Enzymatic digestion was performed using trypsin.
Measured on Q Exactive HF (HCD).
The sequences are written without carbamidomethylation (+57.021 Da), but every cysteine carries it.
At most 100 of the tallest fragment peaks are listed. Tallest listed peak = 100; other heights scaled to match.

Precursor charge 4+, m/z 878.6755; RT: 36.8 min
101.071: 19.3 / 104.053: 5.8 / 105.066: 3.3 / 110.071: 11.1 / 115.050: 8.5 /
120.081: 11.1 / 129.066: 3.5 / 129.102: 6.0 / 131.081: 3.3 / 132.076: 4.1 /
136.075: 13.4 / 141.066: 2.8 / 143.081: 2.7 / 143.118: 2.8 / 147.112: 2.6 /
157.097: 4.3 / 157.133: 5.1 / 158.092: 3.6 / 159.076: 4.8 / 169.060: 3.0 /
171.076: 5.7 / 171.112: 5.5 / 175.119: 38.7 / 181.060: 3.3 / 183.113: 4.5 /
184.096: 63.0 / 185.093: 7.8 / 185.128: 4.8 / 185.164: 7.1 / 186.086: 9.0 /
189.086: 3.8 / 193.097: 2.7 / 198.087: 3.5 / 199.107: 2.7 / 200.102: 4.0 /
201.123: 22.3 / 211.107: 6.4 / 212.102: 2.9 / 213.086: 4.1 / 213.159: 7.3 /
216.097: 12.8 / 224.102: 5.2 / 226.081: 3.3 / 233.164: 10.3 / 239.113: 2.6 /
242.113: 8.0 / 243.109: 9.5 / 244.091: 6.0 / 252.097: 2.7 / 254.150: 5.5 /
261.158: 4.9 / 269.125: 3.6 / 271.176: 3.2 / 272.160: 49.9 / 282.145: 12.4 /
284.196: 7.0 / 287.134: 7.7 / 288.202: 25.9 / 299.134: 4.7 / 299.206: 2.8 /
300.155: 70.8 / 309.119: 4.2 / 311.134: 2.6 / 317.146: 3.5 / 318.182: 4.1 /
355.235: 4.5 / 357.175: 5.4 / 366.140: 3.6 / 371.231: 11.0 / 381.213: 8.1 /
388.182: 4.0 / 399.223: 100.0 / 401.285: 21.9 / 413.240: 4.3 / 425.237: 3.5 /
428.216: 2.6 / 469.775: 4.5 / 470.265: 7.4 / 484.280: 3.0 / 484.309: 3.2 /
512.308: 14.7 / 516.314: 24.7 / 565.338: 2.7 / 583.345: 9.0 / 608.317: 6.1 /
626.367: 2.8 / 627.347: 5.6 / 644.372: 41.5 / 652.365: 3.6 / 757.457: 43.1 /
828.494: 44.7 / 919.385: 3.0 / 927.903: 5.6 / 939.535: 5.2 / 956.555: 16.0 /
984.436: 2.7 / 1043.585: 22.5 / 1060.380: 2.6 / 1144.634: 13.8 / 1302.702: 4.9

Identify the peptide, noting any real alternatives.
K(+100.02)AVLASMDNENMHTPDIGGQGTTSQAIQDIIR
Probability correct: 99%
Alternatives: none in contention

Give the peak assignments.
y1 175.12 | y2 288.20 | y3 401.29 | y4 516.31 | y5 644.37 | y6 757.46 | y7 828.49 | y8 956.56 | y9 1043.59 | y10 1144.63 | y12 1302.70 | b2 300.16 | b3 399.22 | b4 512.31 | b5 583.35 | b16^2+ 927.90 | b17^2+ 984.44 | y1-17 158.09 | y2-17 271.18 | y5-18 626.37 | y5-17 627.35 | y8-18^2+ 469.78 | y8-17^2+ 470.27 | b2-18 282.15 | b3-18 381.21 | b5-18 565.34 | b6-18 652.37 | b16-17^2+ 919.39 | a1 201.12 | a2 272.16 | a3 371.23 | internal-GG 115.05 | internal-AS-28 131.08 | internal-AS-18 141.07 | internal-AV-28 143.12 | internal-LA-28 157.13 | internal-AS 159.08 | internal-TS-18 171.08 | internal-AV 171.11 | internal-PD-28 185.09 | internal-LA 185.13 | internal-VL-28 185.16 | internal-GQ 186.09 | internal-TS 189.09 | internal-SQ-18 198.09 | internal-TP 199.11 | internal-QA 200.10 | internal-PD 213.09 | internal-VL 213.16 | internal-SQ 216.10 | internal-NE-18 226.08 | internal-HT 239.11 | internal-GGQ 243.11 | internal-NE 244.09 | internal-QGT-18 269.13 | internal-AVL 284.20 | internal-QGT 287.13 | internal-TSQ-18 299.13 | internal-TSQ 317.15 | internal-AVLA 355.24 | internal-IQD 357.18 | internal-QGTT 388.18 | internal-AIQD 428.22 | imm(Q) 101.07 | imm(M) 104.05 | imm(H) 110.07

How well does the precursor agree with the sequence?
With a calculated m/z of 878.6753, the error comes to +0.3 ppm.

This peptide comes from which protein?
Isocitrate dehydrogenase [NAD] subunit gamma 1, mitochondrial (Idh3g, P70404), residues 350 to 381.